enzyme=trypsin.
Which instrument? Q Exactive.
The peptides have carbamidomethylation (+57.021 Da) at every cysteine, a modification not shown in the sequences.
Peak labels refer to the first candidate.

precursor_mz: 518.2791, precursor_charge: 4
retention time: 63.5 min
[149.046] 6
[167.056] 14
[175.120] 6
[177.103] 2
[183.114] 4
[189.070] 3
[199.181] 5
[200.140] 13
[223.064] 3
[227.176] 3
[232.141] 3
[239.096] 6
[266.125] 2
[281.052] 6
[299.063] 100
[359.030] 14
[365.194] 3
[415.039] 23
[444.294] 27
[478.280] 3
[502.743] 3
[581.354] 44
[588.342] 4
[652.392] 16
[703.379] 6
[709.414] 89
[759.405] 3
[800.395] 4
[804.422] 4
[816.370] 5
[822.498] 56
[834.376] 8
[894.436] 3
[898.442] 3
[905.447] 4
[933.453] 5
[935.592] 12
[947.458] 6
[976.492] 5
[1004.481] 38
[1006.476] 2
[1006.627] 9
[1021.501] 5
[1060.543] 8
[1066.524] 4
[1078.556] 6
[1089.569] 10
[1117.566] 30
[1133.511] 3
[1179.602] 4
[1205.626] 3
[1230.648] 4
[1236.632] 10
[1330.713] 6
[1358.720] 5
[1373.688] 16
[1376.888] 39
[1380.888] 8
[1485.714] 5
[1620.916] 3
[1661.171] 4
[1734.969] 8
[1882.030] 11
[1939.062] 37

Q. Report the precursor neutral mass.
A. It is 2069.087 Da, since (m/z − 1.00728) × 4 gives that value.

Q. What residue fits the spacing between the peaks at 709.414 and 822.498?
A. A difference of 113.084 is observed; it matches leucine or isoleucine (L/I), residue mass 113.084.

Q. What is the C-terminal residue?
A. Arginine, written R.

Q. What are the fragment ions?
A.
175.12  y1
232.14  y2
444.29  y4
581.35  y5
652.39  y6
709.41  y7
822.50  y8
1006.63  y10
1620.92  y15
1734.97  y16
1882.03  y17
1939.06  y18
189.07  b2
199.18  int. LL-CO
227.18  int. LL
266.13  int. GAH
365.19  int. GAHV

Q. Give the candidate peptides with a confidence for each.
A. MGFNERETVALLGAHVLGR (prob. 0.99)

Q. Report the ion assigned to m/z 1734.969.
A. m/z 1734.969 is assigned as y16, that is, the last 16 residues (NERETVALLGAHVLGR), charge 1+.